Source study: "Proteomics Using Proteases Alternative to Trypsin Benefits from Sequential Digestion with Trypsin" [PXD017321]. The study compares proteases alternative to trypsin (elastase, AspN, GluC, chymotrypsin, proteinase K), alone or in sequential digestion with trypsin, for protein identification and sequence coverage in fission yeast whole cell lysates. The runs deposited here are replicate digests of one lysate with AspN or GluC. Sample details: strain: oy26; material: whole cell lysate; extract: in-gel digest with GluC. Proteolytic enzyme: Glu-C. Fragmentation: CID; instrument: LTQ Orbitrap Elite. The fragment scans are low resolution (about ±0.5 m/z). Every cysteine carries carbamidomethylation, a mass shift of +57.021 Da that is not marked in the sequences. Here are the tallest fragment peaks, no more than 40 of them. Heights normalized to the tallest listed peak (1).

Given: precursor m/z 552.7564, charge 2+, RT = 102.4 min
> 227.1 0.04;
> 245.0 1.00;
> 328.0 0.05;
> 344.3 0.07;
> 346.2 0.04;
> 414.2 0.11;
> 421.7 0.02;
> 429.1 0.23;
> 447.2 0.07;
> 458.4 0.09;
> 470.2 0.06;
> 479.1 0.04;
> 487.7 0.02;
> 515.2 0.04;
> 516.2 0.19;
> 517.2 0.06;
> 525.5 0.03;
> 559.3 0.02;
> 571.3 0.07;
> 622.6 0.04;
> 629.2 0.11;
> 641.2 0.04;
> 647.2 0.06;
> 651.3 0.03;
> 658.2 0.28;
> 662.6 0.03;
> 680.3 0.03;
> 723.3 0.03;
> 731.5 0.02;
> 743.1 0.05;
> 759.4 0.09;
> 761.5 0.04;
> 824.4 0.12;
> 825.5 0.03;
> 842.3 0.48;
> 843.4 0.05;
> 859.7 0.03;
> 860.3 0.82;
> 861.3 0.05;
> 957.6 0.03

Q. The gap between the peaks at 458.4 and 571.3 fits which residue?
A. Gap 112.9: leucine or isoleucine (L/I), residue mass 113.1.

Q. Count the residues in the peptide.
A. Length: 10 residues.

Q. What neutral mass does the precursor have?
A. A neutral mass of 1103.498 Da follows from (m/z − 1.00728) × 2.

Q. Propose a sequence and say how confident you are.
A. {"[Acetyl]-SDTTSLNVPE": "near certain, 99%"}

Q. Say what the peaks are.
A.
| m/z | ion |
|---|---|
| 458.4 | y4 |
| 571.3 | y5 |
| 658.2 | y6 |
| 759.4 | y7 |
| 860.3 | y8 |
| 346.2 | b3 |
| 447.2 | b4 |
| 647.2 | b6 |
| 761.5 | b7 |
| 641.2 | y6-NH3 |
| 328.0 | b3-H2O |
| 429.1 | b4-H2O |
| 516.2 | b5-H2O |
| 629.2 | b6-H2O |
| 842.3 | b8-H2O |
| 245.0 | y2 or b2 |
| 517.2 | b5-H2O iso1 |
| 861.3 | y8 iso1 |